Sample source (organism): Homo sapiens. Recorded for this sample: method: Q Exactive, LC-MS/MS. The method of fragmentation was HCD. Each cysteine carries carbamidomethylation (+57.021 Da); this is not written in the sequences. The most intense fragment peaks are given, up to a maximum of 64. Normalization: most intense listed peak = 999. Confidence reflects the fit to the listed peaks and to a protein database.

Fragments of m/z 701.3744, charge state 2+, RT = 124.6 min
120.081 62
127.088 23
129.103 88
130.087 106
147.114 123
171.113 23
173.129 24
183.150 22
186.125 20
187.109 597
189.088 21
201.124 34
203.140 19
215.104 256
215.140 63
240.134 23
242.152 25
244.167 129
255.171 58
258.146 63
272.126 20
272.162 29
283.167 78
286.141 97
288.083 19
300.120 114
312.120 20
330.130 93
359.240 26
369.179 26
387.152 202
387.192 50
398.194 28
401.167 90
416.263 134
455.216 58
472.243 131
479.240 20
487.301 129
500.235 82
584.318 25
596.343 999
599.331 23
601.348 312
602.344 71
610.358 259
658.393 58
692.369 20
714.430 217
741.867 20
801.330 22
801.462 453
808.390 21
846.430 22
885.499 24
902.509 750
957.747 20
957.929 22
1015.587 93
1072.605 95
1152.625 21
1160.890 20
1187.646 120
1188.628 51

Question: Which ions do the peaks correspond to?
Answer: y2 203.14; y3 359.24; y4 416.26; y5 487.30; y6 601.35; y7 714.43; y8 801.46; y9 902.51; y10 1015.59; y11 1072.61; y12 1187.65; b2 215.10; b3 330.13; b4 387.15; b5 500.24; y6-NH3 584.32; b3-H2O 312.12; a2 187.11; a5 472.24; prec-H2O(2+) 692.37; int. GL 171.11; int. SI-CO 173.13; int. TS 189.09; int. SI 201.12; int. LT 215.14; int. VDG 272.13; int. GLT 272.16; int. DGL 286.14

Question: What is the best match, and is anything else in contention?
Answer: DVDGLTSINAGRLA - 99%